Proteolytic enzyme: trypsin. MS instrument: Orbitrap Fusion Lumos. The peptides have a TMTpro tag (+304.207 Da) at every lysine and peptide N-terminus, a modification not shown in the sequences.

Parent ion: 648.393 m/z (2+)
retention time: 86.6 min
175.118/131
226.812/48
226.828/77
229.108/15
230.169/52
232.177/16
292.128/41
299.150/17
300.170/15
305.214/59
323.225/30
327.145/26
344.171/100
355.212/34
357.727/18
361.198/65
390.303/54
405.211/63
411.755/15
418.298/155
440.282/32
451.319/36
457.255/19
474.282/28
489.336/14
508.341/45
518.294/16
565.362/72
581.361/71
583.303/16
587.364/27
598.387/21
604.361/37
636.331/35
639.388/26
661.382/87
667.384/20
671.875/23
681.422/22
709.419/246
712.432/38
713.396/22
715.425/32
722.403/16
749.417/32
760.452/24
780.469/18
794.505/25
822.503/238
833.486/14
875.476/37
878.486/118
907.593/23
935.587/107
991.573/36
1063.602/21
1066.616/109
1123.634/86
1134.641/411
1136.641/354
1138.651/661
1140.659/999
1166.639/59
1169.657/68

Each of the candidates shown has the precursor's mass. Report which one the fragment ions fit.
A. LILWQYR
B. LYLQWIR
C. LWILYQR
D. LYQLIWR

D, i.e. LYQLIWR.

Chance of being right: 99%
Fragment annotation: y1+ (175.118) | y2+ (361.198) | y3+ (474.282) | y4+ (587.364) | y5+ (715.425) | y6+ (878.486) | b1+ (418.298) | b2+ (581.361) | b3+ (709.419) | b4+ (822.503) | b5+ (935.587) | y2-NH3+ (344.171) | y3-NH3+ (457.255) | a1+ (390.303) | a3+ (681.422) | a4+ (794.505) | a5+ (907.593) | p-H2O++ (639.388) | int(YQL) (405.211) | int(YQLI) (518.294) | whole tag (305.214)